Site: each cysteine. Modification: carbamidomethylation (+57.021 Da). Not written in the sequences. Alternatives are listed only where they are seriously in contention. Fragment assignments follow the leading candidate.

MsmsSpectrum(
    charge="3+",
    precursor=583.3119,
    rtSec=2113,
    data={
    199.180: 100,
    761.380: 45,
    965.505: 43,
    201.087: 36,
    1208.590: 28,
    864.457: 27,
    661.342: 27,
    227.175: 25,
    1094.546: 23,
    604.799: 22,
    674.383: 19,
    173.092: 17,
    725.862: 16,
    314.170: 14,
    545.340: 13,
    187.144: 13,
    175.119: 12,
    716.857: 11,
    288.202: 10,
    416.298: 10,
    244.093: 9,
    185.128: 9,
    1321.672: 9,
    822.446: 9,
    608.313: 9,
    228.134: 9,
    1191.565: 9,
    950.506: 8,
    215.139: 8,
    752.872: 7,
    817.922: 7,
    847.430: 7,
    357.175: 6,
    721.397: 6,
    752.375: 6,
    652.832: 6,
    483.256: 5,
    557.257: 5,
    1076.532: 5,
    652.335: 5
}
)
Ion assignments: {"199.18": "a2", "761.38": "y12^2", "965.51": "y7", "201.09": "internal AE", "1208.59": "y9", "864.46": "y6", "661.34": "y10^2", "227.18": "b2", "1094.55": "y8", "604.80": "y9^2", "674.38": "y5", "173.09": "internal AE-CO", "725.86": "y11^2", "314.17": "internal IAE", "545.34": "y4", "175.12": "y1", "716.86": "y11-H2O^2", "288.20": "y2", "416.30": "y3", "244.09": "internal NE", "185.13": "internal IA", "1321.67": "y10", "228.13": "internal LN", "1191.57": "y9-NH3", "752.87": "y12-NH3^2", "817.92": "y13^2", "847.43": "y6-NH3", "357.18": "internal ELN", "752.38": "y12-H2O^2", "652.83": "y10-NH3^2", "483.26": "y7^2", "1076.53": "y8-H2O", "652.34": "y10-H2O^2"}
Top candidate: IIAELNETW[Trp->Kynurenin]EEKLR
Probability correct: 0.90
Lower-ranked matches: -
Share of listed intensity explained: 91%; Precursor neutral mass: 1746.914 Da; Order not fixed by the main ion series: none

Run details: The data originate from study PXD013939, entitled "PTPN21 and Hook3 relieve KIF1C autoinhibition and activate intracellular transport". Sample source (organism): Homo sapiens. Experimental condition: material: purified recombinant KIF1C-GFP; treatment: none (KIF1C alone); salt: 500 mM NaCl. Proteins were cut into peptides with trypsin. Measured on Orbitrap Fusion.